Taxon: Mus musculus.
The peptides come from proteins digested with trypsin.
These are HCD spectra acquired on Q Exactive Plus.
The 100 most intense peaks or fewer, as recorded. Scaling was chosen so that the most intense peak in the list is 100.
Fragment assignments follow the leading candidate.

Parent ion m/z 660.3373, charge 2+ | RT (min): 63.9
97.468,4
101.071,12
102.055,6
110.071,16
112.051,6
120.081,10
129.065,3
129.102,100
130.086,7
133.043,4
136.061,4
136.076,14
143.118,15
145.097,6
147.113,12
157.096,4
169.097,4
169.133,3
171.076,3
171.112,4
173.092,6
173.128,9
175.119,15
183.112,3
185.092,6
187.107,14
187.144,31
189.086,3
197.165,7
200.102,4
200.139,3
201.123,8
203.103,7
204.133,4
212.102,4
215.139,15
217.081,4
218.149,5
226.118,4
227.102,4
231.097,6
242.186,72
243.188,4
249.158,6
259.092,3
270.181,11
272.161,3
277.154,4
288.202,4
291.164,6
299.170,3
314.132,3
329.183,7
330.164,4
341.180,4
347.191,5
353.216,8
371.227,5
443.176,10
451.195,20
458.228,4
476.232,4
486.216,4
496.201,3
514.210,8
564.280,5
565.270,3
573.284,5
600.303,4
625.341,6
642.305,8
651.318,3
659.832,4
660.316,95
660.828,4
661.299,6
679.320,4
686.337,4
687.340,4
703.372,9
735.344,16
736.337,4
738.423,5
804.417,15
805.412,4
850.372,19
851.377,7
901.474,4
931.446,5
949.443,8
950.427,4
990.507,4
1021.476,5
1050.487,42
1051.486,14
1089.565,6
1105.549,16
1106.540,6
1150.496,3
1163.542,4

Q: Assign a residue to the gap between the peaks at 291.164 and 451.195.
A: gap=160.031; residue=cysteine (C) with carbamidomethylation; residue mass=160.031

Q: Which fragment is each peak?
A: 147.113: y1+ | 204.133: y2+ | 291.164: y3+ | 451.195: y4+ | 564.280: y5+ | 735.344: y7+ | 850.372: y8+ | 949.443: y9+ | 1050.487: y10+ | 157.096: b1+ | 270.181: b2+ | 371.227: b3+ | 130.086: y1-NH3+ | 187.107: y2-NH3+ | 573.284: y11-H2O++ | 353.216: b3-H2O+ | 129.102: a1+ | 242.186: a2+ | 173.128: internal TV-CO | 183.112: internal TV-H2O | 187.144: internal IT-CO | 201.123: internal TV | 215.139: internal IT | 133.043: immonium C(cam) | 243.188: a2+ isotope | 851.377: y8+ isotope | 1051.486: y10+ isotope

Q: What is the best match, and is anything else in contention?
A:
1. [Carbamidomethyl]-VITVDGNIC[Carbamidomethyl]SGK (0.90)

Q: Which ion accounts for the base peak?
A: Identity of m/z 129.102: a1+ - the first residue (V), charge 1+, minus CO.

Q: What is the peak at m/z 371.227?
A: The signal at m/z 371.227 is annotated b3+: the first 3 residues (VIT), charge 1+.

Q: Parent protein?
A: NADH dehydrogenase [ubiquinone] 1 alpha subcomplex subunit 10, mitochondrial (Ndufa10, Q99LC3), residues 59 to 70.